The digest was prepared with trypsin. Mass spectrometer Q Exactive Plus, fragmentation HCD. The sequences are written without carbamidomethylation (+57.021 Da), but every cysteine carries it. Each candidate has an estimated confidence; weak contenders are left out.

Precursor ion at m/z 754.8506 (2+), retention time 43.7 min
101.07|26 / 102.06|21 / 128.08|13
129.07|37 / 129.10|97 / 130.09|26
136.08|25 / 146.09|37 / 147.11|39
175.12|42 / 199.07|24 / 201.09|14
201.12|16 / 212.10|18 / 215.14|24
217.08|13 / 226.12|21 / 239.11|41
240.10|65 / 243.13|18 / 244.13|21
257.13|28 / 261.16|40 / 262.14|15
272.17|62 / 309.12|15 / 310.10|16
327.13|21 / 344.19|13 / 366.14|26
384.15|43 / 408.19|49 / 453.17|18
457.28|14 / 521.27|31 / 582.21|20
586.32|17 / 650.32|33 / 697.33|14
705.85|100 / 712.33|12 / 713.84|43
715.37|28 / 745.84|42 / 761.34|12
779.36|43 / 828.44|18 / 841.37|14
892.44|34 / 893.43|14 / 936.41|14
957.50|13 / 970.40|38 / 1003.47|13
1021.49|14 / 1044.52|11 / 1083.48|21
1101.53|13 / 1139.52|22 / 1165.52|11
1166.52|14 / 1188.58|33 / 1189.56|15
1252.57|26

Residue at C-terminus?
Lysine, written K.

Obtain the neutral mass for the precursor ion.
M = (m/z − 1.00728) × 2 = 1507.687 Da.

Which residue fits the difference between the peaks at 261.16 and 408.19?
They sit 147.03 apart, and that matches methionine (M) with oxidation (residue mass 147.04).

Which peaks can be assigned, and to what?
101.07 (a1), 102.06 (imm. E), 129.10 (y1-H2O), 130.09 (y1-NH3), 147.11 (y1), 199.07 (internal SE-H2O), 215.14 (internal EL-CO), 217.08 (internal SE), 239.11 (b2-H2O), 240.10 (b2-NH3), 243.13 (internal EL), 244.13 (y2-NH3), 257.13 (b2), 261.16 (y2), 327.13 (b3-NH3), 344.19 (y3-CH4SO), 384.15 (b4-NH3), 408.19 (y3), 457.28 (y4-CH4SO), 521.27 (y4), 586.32 (y5-CH4SO), 650.32 (y5), 712.33 (b7-H2O), 715.37 (y6-CH4SO), 745.84 (precursor-H2O²⁺), 761.34 (y6-H2O), 779.36 (y6), 828.44 (y7-CH4SO), 841.37 (b8-H2O), 892.44 (y7), 970.40 (b9-H2O), 1003.47 (y8-H2O), 1021.49 (y8), 1044.52 (y9-CH4SO), 1083.48 (b10-H2O), 1165.52 (y10), 1166.52 (y10 iso1), 1188.58 (y11-CH4SO), 1252.57 (y11)

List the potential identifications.
QQSGSELEELM(ox)NK
P(correct): 99%

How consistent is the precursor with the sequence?
Taking 754.8485 as the calculated m/z, the error equals +2.8 ppm.

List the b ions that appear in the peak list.
b2.